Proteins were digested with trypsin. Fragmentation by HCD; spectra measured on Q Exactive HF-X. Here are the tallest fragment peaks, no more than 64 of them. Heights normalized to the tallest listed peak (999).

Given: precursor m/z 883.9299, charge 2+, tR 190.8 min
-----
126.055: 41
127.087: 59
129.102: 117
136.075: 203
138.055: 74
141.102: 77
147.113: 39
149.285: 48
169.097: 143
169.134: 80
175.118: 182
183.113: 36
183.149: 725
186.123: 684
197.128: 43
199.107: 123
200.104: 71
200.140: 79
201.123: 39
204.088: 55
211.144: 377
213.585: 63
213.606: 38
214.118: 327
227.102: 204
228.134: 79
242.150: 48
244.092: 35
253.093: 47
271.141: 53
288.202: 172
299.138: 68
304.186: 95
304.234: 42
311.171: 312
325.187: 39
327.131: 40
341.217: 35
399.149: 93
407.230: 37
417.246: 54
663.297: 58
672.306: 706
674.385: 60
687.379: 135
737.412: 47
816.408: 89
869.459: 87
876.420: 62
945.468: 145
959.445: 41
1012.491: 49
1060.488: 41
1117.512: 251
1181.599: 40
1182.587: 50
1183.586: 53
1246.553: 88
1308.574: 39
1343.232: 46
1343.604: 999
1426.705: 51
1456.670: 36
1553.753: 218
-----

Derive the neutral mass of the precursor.
Neutral mass = 2 × (m/z − 1.00728) = 1765.845 Da.

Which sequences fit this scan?
NVPIPEGDEEGNVELR
Probability: 99%

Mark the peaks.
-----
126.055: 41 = none
127.087: 59 = none
129.102: 117 = none
136.075: 203 = none
138.055: 74 = none
141.102: 77 = none
147.113: 39 = none
149.285: 48 = none
169.097: 143 = none
169.134: 80 = VP-CO internal
175.118: 182 = y1
183.113: 36 = none
183.149: 725 = PI-CO internal
186.123: 684 = a2
197.128: 43 = VP internal
199.107: 123 = PE-CO internal
200.104: 71 = none
200.140: 79 = none
201.123: 39 = none
204.088: 55 = none
211.144: 377 = PI internal
213.585: 63 = none
213.606: 38 = none
214.118: 327 = b2
227.102: 204 = PE internal
228.134: 79 = none
242.150: 48 = none
244.092: 35 = none
253.093: 47 = none
271.141: 53 = GNV internal
288.202: 172 = y2
299.138: 68 = none
304.186: 95 = none
304.234: 42 = none
311.171: 312 = b3
325.187: 39 = none
327.131: 40 = none
341.217: 35 = none
399.149: 93 = PEGD internal
407.230: 37 = b4-NH3
417.246: 54 = y3
663.297: 58 = y12-H2O^2+
672.306: 706 = y12^2+
674.385: 60 = none
687.379: 135 = y6
737.412: 47 = none
816.408: 89 = none
869.459: 87 = none
876.420: 62 = none
945.468: 145 = y8
959.445: 41 = none
1012.491: 49 = none
1060.488: 41 = y9
1117.512: 251 = y10
1181.599: 40 = none
1182.587: 50 = none
1183.586: 53 = none
1246.553: 88 = y11
1308.574: 39 = none
1343.232: 46 = none
1343.604: 999 = y12
1426.705: 51 = none
1456.670: 36 = none
1553.753: 218 = y14
-----

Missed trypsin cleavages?
No.

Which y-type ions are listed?
y1, y2, y3, y6, y8, y9, y10, y11, y12 and y14.